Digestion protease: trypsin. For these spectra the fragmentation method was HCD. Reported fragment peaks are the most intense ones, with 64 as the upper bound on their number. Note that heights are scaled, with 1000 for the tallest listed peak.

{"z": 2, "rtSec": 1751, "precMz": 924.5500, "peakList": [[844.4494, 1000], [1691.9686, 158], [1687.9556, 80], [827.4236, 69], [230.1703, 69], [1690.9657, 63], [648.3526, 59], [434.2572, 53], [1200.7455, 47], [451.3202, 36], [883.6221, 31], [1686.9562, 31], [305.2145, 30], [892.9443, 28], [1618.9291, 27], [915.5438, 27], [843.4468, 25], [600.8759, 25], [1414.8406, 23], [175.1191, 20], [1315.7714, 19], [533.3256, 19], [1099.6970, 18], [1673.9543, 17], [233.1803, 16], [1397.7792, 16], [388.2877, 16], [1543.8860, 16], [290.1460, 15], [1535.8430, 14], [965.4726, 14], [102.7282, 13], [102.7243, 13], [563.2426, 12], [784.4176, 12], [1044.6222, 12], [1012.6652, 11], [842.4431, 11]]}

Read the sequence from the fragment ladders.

Precursor (2+) at m/z 924.5500: neutral mass 1847.085 Da.

y ladder, read from the C-terminal end, beginning with water plus a proton (19.018):
y1 451.3202: +432.3024 = K(+304.21)
y2 883.6221: +432.3019 = K(+304.21)
y3 1012.6652: +129.0431 = E
y4 1099.6970: +87.0318 = S
y5 1200.7455: +101.0485 = T
y6 1315.7714: +115.0259 = D
y7 1414.8406: +99.0692 = V
Difference between MH+ and the last y ion: 433.25 = E with the terminal +304.21

b ions in order from the N-terminus, measured from a proton (1.007):
b1 434.2572: +433.2499 = E with the terminal +304.21
b2 533.3256: +99.0684 = V
b3 648.3526: +115.0270 = D
b? 965.4726: +317.1200 = possibly M + W (order not shown)
b? 1397.7792: +432.3066 = K(+304.21)
Subtract the last b ion from the whole peptide (MH+, less water): 432.30 = K(+304.21)

The spectrum matches [+304.2071]-EVDTSEK[+304.2071]K[+304.2071], whose calculated mass is 1847.082 Da.

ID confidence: 99%
Annotation: y1 at 451.3202, y2 at 883.6221, y3 at 1012.6652, y4 at 1099.6970, y5 at 1200.7455, y5^2 at 600.8759, y6 at 1315.7714, y7 at 1414.8406, b1 at 434.2572, b2 at 533.3256, b3 at 648.3526, b6 at 965.4726, b7 at 1397.7792, precursor-H2O^2 at 915.5438, intact tag at 305.2145